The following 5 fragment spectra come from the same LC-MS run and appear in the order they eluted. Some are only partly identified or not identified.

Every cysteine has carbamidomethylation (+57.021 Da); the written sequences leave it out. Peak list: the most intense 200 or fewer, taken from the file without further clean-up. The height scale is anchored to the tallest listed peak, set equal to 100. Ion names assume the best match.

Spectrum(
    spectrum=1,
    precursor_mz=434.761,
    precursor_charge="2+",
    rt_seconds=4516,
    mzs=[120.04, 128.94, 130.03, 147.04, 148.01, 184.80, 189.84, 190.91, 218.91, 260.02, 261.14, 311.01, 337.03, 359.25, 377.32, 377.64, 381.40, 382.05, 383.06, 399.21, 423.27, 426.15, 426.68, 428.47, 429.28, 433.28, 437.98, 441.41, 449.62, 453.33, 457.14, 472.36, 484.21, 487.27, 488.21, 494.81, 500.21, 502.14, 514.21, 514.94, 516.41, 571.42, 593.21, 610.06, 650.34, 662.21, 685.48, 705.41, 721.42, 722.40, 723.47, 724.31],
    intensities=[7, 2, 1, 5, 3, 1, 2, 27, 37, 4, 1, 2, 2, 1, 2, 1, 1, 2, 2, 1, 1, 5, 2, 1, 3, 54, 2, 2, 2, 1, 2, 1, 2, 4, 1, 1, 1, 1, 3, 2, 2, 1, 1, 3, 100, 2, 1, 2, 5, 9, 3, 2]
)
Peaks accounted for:
y1: 147.04
y2: 260.02
y4: 487.27
y5: 650.34
y6: 721.42
b2: 218.91
b3: 382.05
b6: 722.40
a2: 190.91
y4 13C: 488.21
b6 13C: 723.47
Likeliest peptide: FAYNIIK
Assignment confidence: 75%

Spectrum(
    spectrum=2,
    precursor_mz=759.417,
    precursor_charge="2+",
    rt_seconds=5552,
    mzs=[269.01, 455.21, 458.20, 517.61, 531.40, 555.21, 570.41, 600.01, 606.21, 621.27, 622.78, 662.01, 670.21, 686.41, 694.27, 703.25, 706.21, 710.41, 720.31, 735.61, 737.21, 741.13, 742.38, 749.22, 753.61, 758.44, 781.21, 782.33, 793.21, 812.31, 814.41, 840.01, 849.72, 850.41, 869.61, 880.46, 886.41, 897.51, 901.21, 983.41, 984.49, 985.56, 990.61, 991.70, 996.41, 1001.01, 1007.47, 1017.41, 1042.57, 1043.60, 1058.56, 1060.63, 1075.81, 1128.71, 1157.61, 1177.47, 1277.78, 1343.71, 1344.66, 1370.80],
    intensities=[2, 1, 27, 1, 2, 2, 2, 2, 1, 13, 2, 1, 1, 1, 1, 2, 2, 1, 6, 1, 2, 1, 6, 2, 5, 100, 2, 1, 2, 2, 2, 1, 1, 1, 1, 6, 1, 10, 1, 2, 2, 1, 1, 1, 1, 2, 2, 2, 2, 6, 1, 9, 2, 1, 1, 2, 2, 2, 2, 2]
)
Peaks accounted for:
y3: 458.20
y4: 621.27
y5: 720.31
y9: 1177.47
b4: 455.21
b6: 670.21
b8: 897.51
b9: 1060.63
b10: 1157.61
b11: 1343.71
b8-NH3: 880.46
b9-H2O: 1042.57
b9-NH3: 1043.60
b11 13C: 1344.66
Likeliest peptide: IQVNNTQVYPWR
Assignment confidence: 98%
Modified residues: none
Elemental formula: C69H104N20O19
Cleavages seen: 8 of 11
Order not fixed by the main ion series: I1-V3, N5-T6

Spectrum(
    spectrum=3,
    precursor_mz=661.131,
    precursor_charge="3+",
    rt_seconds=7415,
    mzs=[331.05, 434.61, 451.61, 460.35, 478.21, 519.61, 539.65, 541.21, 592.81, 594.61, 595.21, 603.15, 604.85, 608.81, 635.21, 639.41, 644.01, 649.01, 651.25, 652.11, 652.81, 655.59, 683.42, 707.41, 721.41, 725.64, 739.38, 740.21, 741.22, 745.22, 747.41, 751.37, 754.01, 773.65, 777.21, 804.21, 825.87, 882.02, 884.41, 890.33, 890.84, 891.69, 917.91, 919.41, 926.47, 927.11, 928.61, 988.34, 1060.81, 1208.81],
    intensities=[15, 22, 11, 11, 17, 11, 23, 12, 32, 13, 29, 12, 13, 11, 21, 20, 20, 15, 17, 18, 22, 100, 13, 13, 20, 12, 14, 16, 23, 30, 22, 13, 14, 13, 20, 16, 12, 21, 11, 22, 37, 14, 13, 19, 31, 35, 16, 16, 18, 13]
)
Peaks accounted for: no assignments
Likeliest peptide: unidentified

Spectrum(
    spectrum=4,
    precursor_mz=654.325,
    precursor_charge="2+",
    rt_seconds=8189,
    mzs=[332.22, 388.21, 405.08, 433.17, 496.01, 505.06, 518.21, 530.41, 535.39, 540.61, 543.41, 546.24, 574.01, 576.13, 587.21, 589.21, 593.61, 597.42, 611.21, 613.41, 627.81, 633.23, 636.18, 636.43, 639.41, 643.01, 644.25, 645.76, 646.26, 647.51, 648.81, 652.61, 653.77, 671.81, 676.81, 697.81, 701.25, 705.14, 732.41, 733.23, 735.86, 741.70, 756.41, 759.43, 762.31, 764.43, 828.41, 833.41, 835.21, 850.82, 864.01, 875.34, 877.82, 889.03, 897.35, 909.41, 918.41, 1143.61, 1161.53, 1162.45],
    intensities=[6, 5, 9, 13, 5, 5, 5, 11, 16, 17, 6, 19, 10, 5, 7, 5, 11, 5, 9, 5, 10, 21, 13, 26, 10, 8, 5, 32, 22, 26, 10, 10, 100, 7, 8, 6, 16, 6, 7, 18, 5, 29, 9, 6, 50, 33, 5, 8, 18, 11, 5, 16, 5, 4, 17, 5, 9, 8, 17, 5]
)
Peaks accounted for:
y5: 576.13
y7: 762.31
y8: 875.34
b4: 433.17
b5: 546.24
b7: 732.41
b9: 918.41
b11: 1161.53
a5: 518.21
p-H2O++: 645.76
p-NH3++: 646.26
b11 13C: 1162.45
Likeliest peptide: DFGLIGEADGWK
Assignment confidence: 95%
Modified residues: none
Elemental formula: C60H86N14O19
Cleavages seen: 5 of 11
Order not fixed by the main ion series: D1-L4, G6-E7, A8-D9, G10-W11

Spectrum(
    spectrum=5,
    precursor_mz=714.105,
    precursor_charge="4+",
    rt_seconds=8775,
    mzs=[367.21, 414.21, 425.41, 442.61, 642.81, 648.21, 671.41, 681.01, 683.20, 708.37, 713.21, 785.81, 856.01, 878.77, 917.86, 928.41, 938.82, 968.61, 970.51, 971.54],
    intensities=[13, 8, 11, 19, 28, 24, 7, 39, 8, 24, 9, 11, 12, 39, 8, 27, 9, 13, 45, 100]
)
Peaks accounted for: no assignments
Likeliest peptide: no confident match

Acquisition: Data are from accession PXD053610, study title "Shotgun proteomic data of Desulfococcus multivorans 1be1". Sample from Desulfococcus multivorans DSM 2059. Conditions of this sample: strain: 1be1 (DSM 2059); material: cells; extract: whole-cell lysate, tryptic digest (soluble proteins, shotgun). Cleavage enzyme: trypsin. Spectra were acquired on Bruker Daltonics amaZon series. Expect fragment mass errors of up to 0.5 m/z.